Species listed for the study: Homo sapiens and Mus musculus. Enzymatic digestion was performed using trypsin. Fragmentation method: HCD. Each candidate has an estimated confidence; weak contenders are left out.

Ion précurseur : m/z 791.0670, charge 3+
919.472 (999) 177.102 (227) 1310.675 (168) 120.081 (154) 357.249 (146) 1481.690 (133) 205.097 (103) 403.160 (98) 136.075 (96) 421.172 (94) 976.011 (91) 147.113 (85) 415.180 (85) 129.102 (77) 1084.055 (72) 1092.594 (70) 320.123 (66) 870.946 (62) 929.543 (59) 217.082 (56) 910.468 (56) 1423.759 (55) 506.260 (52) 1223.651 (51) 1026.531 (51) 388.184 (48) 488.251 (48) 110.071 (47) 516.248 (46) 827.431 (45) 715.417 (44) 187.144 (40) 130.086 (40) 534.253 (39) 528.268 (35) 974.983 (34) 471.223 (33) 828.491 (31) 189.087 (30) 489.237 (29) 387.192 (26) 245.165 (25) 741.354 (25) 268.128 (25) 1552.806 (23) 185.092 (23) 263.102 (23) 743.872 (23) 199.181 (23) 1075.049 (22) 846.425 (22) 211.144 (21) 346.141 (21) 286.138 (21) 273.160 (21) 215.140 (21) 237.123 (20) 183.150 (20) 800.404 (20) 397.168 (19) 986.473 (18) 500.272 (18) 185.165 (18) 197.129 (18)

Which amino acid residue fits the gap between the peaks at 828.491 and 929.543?
The spacing comes out at 101.052. That corresponds to threonine (T), residue mass 101.048.

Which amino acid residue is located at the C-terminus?
That is lysine (K).

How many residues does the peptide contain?
Residue count: 21.

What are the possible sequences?
GFN[+0.9840]TLPSTEISMYTLSRDPLK 0.99

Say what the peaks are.
147.113: y1; 357.249: y3; 715.417: y6; 828.491: y7; 929.543: y8; 1092.594: y9; 1223.651: y10; 1310.675: y11; 1423.759: y12; 1552.806: y13; 827.431: y14^2+; 870.946: y15^2+; 919.472: y16^2+; 976.011: y17^2+; 1026.531: y18^2+; 1084.055: y19^2+; 205.097: b2; 320.123: b3; 421.172: b4; 534.253: b5; 129.102: y1-H2O; 130.086: y1-NH3; 910.468: y16-H2O^2+; 1075.049: y19-H2O^2+; 403.160: b4-H2O; 516.248: b5-H2O; 177.102: a2; 506.260: a5; 183.150: int(LP-CO); 185.092: int(PS); 187.144: int(TL-CO); 189.087: int(ST); 197.129: int(TL-H2O); 211.144: int(LP); 215.140: int(TL); 217.082: int(N[+0.9840]T); 263.102: int(FN[+0.9840]); 268.128: int(PST-H2O); 286.138: int(PST); 415.180: int(PSTE); 528.268: int(PSTEI); 120.081: imm(F); 136.075: imm(Y)